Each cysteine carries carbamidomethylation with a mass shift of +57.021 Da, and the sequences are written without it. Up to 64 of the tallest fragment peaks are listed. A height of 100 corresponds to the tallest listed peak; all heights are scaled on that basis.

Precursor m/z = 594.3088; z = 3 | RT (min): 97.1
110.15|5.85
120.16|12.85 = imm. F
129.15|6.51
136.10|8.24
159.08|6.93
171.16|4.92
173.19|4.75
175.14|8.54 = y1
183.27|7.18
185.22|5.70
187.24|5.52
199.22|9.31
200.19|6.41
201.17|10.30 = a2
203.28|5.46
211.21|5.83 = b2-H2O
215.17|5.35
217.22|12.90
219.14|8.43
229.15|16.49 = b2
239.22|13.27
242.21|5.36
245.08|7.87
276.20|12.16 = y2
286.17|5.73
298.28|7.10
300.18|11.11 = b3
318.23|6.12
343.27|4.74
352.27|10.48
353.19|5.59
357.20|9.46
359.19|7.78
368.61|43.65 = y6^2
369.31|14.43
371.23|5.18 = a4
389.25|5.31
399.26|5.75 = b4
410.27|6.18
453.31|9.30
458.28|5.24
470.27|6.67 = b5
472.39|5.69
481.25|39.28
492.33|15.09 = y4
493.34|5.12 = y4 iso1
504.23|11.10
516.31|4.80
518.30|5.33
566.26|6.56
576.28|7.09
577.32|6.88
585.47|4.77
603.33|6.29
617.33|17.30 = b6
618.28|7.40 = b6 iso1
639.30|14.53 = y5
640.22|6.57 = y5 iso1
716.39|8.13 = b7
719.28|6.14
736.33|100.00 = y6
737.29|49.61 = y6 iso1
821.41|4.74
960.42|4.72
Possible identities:
1. IDAVAFVESIPFSETR: 99%
Modifications: none | Elemental formula: C81H125N19O26 | Mass error: +0.1 ppm | Explained intensity: 52% | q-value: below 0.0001 | Order not shown by the fragments: I1-D2, E8-I10, S13-E14

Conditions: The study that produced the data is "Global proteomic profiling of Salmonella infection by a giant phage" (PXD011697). Derived from Salmonella phage SPN3US. Enzyme used for proteolysis: trypsin. The mass spectrometer used for acquisition was Orbitrap Fusion Lumos. MS2 resolution: low (0.5 m/z tolerance).